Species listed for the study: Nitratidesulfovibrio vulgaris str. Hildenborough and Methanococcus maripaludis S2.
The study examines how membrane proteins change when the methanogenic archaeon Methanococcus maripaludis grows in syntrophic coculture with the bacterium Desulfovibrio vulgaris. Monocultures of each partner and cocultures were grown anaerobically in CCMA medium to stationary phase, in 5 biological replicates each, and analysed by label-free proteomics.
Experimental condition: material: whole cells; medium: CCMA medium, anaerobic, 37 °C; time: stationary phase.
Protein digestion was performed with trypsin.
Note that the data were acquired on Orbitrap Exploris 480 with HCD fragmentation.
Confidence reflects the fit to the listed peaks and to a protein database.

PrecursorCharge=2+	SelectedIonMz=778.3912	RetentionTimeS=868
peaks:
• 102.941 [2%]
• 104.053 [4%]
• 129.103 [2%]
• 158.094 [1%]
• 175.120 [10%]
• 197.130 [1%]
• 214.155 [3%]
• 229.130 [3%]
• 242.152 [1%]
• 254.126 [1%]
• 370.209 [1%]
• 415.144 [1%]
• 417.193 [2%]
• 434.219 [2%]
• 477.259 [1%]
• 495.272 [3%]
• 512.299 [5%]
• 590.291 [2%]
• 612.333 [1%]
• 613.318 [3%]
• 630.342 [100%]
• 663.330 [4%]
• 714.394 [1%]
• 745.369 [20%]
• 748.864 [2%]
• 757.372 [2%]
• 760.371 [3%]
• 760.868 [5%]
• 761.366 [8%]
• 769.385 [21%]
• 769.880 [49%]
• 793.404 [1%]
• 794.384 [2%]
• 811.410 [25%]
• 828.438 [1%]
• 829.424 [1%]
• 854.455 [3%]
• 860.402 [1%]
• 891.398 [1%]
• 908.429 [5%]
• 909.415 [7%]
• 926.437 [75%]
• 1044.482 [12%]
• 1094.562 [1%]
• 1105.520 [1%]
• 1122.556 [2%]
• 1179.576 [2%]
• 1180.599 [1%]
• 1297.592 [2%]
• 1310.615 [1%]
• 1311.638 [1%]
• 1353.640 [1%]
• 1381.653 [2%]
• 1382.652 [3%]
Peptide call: QINRPSDDPVGMAR - 99%
Chemical formula: C63H106N22O22S
Monoisotopic mass: 1554.7573 Da
Cleavages seen: 9 of 13
From protein: Flagellar hook-associated protein FlgL, putative (DVU_0520, Q72EP9)
Position in protein: 35-48
Taxon: Nitratidesulfovibrio vulgaris
Order taken from the database: Q1-I2, N3-R4, P5-S6, P9-V10
Assigned peaks:
104.053,imm(M)
158.094,y1-NH3
175.120,y1
197.130,int PV
214.155,a2
229.130,y2-NH3
242.152,b2
415.144,int PSDD
417.193,y4-NH3
434.219,y4
495.272,b4-NH3
512.299,b4
590.291,b11^2+
613.318,y6-NH3
630.342,y6
745.369,y7
769.385,precursor-H2O^2+
769.880,precursor-NH3^2+
793.404,b7-H2O
794.384,b7-NH3
811.410,b7
860.402,y8
908.429,b8-H2O
909.415,b8-NH3
926.437,b8
1044.482,y10
1094.562,a10
1122.556,b10
1179.576,b11
1297.592,y12-NH3
1310.615,b12
1381.653,b13
1382.652,b13 iso1